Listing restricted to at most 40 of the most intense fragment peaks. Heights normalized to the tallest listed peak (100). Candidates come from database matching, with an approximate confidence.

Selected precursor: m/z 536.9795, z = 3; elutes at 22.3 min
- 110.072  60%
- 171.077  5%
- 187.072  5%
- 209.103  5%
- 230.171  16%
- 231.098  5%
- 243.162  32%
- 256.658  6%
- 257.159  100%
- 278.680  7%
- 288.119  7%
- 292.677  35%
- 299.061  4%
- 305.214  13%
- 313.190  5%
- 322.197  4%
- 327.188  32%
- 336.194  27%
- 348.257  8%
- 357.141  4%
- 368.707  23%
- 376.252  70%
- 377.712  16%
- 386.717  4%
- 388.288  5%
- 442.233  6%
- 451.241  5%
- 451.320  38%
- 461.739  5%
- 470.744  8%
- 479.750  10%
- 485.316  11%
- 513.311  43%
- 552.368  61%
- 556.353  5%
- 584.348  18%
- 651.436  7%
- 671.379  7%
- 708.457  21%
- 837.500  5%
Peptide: (tmtpro)-AHASTEGVTK(tmtpro) (confidence 0.99)
PTMs: a TMTpro tag on the N-terminus and a TMTpro tag on K10 | Theoretical neutral mass: 1607.9128 Da | Bonds covered: 9 of 9 | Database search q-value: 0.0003 | Measured neutral mass: 1607.917 Da
Peak assignments: {"110.072": "immonium H", "187.072": "int(EG)", "209.103": "int(HA)", "231.098": "int(TE)", "257.159": "b2^2", "288.119": "int(TEG)", "292.677": "b3^2", "305.214": "whole tag", "327.188": "b4-18^2", "336.194": "b4^2", "348.257": "a1", "376.252": "b1", "377.712": "b5-18^2", "386.717": "b5^2", "442.233": "b6-18^2", "451.241": "b6^2", "451.320": "y1", "470.744": "b7-18^2", "479.750": "b7^2", "485.316": "a2", "513.311": "b2", "552.368": "y2", "556.353": "a3", "584.348": "b3", "651.436": "y3", "671.379": "b4", "708.457": "y4", "837.500": "y5"}

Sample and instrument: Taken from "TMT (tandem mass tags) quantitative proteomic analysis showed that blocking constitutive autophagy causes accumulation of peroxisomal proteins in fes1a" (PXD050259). The sample was sourced from Arabidopsis thaliana. Experimental condition: material: seedlings; medium: MS solid medium. Peptides were generated by digestion with trypsin. Precursors were fragmented using HCD; instrument: Q Exactive HF.